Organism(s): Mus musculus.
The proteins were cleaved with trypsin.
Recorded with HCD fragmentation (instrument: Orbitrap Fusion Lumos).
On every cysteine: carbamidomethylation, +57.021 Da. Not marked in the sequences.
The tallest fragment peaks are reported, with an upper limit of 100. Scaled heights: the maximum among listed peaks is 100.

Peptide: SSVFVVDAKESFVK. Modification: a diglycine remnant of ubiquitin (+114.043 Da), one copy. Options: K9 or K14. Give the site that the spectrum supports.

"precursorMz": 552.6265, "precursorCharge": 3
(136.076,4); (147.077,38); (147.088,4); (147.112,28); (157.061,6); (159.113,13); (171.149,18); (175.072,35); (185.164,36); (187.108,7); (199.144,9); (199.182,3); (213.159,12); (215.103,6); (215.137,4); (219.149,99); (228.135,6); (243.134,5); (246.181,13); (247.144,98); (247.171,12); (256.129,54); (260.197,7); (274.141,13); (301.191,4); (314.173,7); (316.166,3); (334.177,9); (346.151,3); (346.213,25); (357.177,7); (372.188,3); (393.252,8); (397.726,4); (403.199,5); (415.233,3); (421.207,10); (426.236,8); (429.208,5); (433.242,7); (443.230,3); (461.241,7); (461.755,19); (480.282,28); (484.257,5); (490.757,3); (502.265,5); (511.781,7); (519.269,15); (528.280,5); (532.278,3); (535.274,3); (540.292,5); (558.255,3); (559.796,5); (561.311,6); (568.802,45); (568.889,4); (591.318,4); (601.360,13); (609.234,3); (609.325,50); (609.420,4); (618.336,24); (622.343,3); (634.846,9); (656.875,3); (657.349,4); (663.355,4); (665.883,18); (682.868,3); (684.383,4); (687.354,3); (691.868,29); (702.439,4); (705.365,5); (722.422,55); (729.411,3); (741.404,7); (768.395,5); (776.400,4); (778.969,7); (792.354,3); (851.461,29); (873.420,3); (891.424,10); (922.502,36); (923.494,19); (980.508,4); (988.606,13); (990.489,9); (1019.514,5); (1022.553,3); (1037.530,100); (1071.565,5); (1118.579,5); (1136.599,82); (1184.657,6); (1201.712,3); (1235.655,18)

y1 at 147.112, y2 at 246.181 and y4 at 480.282 can be matched with the modification on K9, but not with it on K14. The peptide is SSVFVVDAK(+114.04)ESFVK; the site is K9.

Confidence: high, 99%
Assigned peaks: y8 = 1037.530, internal-VF-CO = 219.149, internal-VF = 247.144, y9 = 1136.599, b3-H2O = 256.129, y5 = 609.325, y9 2+ = 568.802, a2 = 147.077, y7 = 922.502, b2 = 175.072, y11 2+ = 691.868, y6 = 851.461, y4 = 480.282, y1 = 147.112, internal-VFV = 346.213, y10 2+ = 618.336, y7 2+ = 461.755, internal-VV-CO = 171.149, y10 = 1235.655, y8 2+ = 519.269, b3 = 274.141, internal-SV-CO = 159.113, y2 = 246.181, b4 = 421.207, internal-SVF = 334.177, internal-VV = 199.144, y3 = 393.252, y6 2+ = 426.236, internal-VVD = 314.173, internal-SV = 187.108, internal-SVFV = 433.242, internal-FVVD = 461.241, y12 2+ = 741.404, internal-VD = 215.103, b2-H2O = 157.061, b4-H2O = 403.199, y9-H2O 2+ = 559.796, y8-H2O = 1019.514, internal-DAK(+114.04) = 429.208, y9-H2O = 1118.579, internal-VDAK(+114.04) = 528.280, b5-H2O = 502.265, y5-H2O = 591.318, y13-NH3 2+ = 776.400, internal-K(+114.04)E = 372.188, internal-DAK(+114.04)E = 558.255, y11-H2O 2+ = 682.868, internal-SVF-H2O = 316.166